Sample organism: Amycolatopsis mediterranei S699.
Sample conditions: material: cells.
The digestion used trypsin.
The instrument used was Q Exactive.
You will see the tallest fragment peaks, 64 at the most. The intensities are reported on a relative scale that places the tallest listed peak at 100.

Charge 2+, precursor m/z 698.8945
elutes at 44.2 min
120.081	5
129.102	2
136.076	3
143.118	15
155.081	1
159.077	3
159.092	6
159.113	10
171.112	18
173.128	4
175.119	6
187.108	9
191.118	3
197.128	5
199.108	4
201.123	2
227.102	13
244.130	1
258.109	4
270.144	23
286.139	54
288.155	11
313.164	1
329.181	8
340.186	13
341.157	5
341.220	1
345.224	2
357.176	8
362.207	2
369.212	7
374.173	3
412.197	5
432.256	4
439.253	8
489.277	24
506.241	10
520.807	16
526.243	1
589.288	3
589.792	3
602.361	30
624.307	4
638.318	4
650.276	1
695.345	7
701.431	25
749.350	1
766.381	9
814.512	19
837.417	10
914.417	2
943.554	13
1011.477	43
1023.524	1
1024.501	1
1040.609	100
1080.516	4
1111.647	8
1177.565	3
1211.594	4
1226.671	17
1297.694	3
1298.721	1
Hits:
1. VADAPELVIGSGIR, 99%
Formula: C61H105N17O20; Theoretical neutral mass: 1395.7722 Da; Error: +1.6 ppm; Matched intensity: 64%; Bonds covered: 11 of 13; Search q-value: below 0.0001; Source protein: YbaK-like protein (RAM_02205, A0A9R0NQT9); Residues: 142-155; Species: Amycolatopsis mediterranei; Residues the ladder does not order: V1-A2, G12-I13
Matched peaks:
  175.119 y1 +R
  345.224 y3 +GI
  432.256 y4 +S
  489.277 y5 +G
  602.361 y6 +I
  701.431 y7 +V
  814.512 y8 +L
  943.554 y9 +E
  1040.609 y10 +P
  520.807 y10²⁺
  1111.647 y11 +A
  1226.671 y12 +D
  171.112 b2 +VA
  286.139 b3 +D
  357.176 b4 +A
  143.118 a2
  329.181 a4
  199.108 int(PE-CO)
  227.102 int(PE)
  258.109 int(ADA)
  340.186 int(PEL)
  439.253 int(PELV)
Probably mixed in: AFPGWAAATAYNR/2 at m/z 698.35, with y5 624.307, y6 695.345, y7 766.381, y8 837.417, y10 1080.516, y11 1177.565